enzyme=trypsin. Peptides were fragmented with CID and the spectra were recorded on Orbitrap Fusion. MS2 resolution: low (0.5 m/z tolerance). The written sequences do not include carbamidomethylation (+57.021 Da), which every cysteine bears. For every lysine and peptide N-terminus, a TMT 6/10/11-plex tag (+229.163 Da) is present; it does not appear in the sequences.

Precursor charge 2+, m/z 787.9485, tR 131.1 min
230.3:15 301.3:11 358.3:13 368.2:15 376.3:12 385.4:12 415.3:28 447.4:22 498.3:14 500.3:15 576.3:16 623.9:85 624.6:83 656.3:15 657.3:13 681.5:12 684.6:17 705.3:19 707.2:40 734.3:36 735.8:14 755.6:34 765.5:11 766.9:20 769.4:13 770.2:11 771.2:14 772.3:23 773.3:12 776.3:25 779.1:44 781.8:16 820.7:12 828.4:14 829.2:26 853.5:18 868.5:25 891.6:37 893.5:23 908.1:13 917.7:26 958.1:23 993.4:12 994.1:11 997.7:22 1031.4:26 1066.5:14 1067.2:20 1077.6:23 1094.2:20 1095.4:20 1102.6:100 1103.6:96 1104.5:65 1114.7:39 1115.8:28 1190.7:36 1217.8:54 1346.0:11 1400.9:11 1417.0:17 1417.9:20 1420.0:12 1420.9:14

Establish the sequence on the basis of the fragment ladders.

The precursor's neutral mass is 1573.882 Da, given m/z 787.9485 and charge 2+.

The y-ion series, read from the C-terminus, with a start of 19.018 (water plus a proton):
y ion 385.4: +366.4 = a gap (residues unknown)
y ion 498.3: +112.9 = L/I
y ion 684.6: +186.3 = W
y ion 755.6: +71.0 = A
y ion 868.5: +112.9 = L/I
y ion 997.7: +129.2 = E
y ion 1217.8: +220.1 = perhaps G + Y (order unknown)
From the end of the y ladder to the whole peptide (MH+): 357.1 = Q with the terminal +229.16

From a start of one proton (1.007), the b ions read from the N-terminal end:
b1 358.3: +357.3 = Q with the terminal +229.16
b2 415.3: +57.0 = G
b4 707.2: +291.9 = perhaps E + Y (order unknown)
b5 820.7: +113.5 = L/I
b6 891.6: +70.9 = A
b7 1077.6: +186.0 = W
b8 1190.7: +113.1 = L/I
b10 1400.9: +210.2 = perhaps L/I + P (order unknown)
Whole peptide (MH+, less water) minus the last b ion: 156.0 = R

Between the cleavages of b 415.3 and y 997.7, by the precursor mass: 162.9 = Y

Combined: QGYELAWL[210.2 Da]R. These steps give only the mass of each gap. Mass does not tell L from I, so L stands for either.

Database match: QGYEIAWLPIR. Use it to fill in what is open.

PI weighs 210.137, for the gap of 210.2.
Peptide mass: 1573.882 Da (calculated).

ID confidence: 0.99
Ion assignments: b1 358.3 | y3 385.4 | b2 415.3 | y4 498.3 | y5 684.6 | b4 707.2 | y6 755.6 | precursor-18^2 779.1 | b5 820.7 | y7 868.5 | b6 891.6 | y8 997.7 | b7 1077.6 | b8 1190.7 | y10 1217.8 | b10 1400.9